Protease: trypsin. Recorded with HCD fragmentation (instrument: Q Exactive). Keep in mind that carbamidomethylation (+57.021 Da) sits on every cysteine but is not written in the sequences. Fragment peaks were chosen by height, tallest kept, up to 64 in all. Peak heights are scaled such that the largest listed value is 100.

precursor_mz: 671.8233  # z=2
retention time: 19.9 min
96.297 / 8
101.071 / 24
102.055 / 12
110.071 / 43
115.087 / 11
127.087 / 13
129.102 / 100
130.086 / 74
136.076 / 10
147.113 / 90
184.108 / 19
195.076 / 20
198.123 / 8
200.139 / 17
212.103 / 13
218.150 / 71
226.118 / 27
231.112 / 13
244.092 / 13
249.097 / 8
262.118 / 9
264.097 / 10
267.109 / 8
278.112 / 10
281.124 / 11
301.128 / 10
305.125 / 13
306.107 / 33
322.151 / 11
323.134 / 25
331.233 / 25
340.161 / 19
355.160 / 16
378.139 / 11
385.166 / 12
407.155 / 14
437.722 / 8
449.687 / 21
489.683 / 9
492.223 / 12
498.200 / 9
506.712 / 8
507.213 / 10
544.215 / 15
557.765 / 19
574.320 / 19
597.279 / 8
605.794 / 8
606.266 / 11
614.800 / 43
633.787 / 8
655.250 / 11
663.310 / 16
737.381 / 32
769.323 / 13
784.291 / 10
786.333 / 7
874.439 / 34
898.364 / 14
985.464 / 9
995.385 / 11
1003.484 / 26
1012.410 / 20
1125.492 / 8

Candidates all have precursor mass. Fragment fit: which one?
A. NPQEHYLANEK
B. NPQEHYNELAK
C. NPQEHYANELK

Candidate B.

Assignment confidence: confident, 99%
Peak identities:
147.113 y1
218.150 y2
331.233 y3
574.320 y5
737.381 y6
874.439 y7
437.722 y7²⁺
1003.484 y8
614.800 y10²⁺
212.103 b2
340.161 b3
606.266 b5
769.323 b6
385.166 b6²⁺
1012.410 b8
506.712 b8²⁺
1125.492 b9
129.102 y1-H2O
130.086 y1-NH3
200.139 y2-H2O
985.464 y8-H2O
557.765 y9-NH3²⁺
605.794 y10-H2O²⁺
195.076 b2-NH3
322.151 b3-H2O
323.134 b3-NH3
995.385 b8-NH3
498.200 b8-NH3²⁺
184.108 a2
663.310 p-NH3²⁺
198.123 int PQ-CO
226.118 int PQ
244.092 int NE
249.097 int EH-H2O
267.109 int EH
278.112 int YN
301.128 int HY
355.160 int PQE
407.155 int YNE
492.223 int PQEH
544.215 int EHYN
101.071 imm(Q)
102.055 imm(E)
110.071 imm(H)
136.076 imm(Y)
507.213 b8²⁺+i